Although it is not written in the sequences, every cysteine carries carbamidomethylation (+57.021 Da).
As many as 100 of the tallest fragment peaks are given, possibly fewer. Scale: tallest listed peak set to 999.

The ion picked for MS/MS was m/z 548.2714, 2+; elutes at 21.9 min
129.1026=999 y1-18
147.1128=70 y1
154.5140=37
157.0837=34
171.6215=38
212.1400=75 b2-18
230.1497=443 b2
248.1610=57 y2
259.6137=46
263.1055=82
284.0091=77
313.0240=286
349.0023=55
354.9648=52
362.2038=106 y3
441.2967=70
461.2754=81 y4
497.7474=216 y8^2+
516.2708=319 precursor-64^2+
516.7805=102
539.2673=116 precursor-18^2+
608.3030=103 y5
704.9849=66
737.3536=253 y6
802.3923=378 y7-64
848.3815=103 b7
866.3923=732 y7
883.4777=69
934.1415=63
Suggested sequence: TKEEM[Oxidation]VNTK, very high, 99%
PTMs: oxidation on M5
Precursor error: +0.4 ppm
Source protein: Mitochondrial fission regulator 2 (MTFR2, Q6P444)
Location: 361-369
Organism: Homo sapiens
Measured neutral mass: 1094.528 Da
Order taken from the database: none

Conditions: This one is from Homo sapiens. The proteins had been digested by trypsin. Note that fragmentation was by HCD.